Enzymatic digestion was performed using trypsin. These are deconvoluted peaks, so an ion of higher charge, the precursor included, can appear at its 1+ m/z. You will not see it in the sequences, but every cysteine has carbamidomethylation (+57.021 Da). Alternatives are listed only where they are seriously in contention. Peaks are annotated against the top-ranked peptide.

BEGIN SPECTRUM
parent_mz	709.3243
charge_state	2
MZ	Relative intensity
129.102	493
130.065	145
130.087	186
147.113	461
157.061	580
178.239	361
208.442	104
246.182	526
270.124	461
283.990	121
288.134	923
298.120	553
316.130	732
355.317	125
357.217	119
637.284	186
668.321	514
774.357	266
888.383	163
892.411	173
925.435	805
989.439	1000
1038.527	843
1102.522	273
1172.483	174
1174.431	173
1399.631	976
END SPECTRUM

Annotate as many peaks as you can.
147.113: y_1; 246.182: y_2; 637.284: y_5; 774.357: y_6; 888.383: y_7; 989.439: y_8; 1102.522: y_9; 316.130: b_2; 1172.483: b_9; 129.102: y_1-H2O; 130.087: y_1-NH3; 357.217: y_3-H2O; 925.435: y_8-CH4SO; 1038.527: y_9-CH4SO; 298.120: b_2-H2O; 288.134: a_2

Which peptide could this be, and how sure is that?
  EWLTNHM[+15.9949]DEVK: 99%